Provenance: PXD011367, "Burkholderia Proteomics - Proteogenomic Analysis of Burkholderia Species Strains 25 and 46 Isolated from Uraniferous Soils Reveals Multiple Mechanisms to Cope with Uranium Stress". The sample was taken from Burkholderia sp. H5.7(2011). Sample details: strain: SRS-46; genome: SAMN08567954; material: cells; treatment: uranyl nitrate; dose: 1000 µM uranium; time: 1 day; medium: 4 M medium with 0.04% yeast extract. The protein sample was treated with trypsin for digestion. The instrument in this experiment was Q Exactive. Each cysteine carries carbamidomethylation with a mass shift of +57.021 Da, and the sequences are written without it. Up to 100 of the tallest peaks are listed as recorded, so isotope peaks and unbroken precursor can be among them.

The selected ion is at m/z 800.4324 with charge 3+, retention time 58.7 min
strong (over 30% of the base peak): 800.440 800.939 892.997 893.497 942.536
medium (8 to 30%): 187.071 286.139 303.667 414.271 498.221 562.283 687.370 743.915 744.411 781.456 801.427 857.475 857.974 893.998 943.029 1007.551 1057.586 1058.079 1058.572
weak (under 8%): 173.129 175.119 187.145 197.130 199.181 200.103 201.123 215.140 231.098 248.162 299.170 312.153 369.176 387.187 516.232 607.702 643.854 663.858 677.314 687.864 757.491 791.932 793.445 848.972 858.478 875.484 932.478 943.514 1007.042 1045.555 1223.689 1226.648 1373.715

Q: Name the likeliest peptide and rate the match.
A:
#1 DAVTEVAQVLSQLIVRDGEGATK: secure

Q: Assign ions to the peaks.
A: 173.129 int(VT-CO); 187.071 b2; 200.103 int(AQ); 201.123 int(VT); 231.098 int(TE); 248.162 y2; 286.139 b3; 299.170 int(VAQ); 369.176 b4-H2O; 387.187 b4; 498.221 b5-H2O; 516.232 b5; 562.283 y6; 643.854 y12++; 677.314 y7; 687.370 y13++; 743.915 y14++; 744.411 y14++ iso1; 793.445 y15++; 848.972 y16-NH3++; 857.475 y16++; 857.974 y16++ iso1; 858.478 y16++ iso2; 892.997 y17++; 893.497 y17++ iso1; 893.998 y17++ iso2; 932.478 y9; 942.536 y18++; 1007.042 y19++; 1045.555 y10; 1057.586 y20++; 1058.079 y20++ iso1; 1058.572 y20++ iso2; 1373.715 y13

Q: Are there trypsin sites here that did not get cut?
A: Yes, 1: after R16.

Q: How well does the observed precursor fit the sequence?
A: Error +2.1 ppm vs. calculated m/z 800.4307.

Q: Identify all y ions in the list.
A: y2, y6, y7, y9, y10, y12, y13, y14, y15, y16, y17, y18, y19 and y20.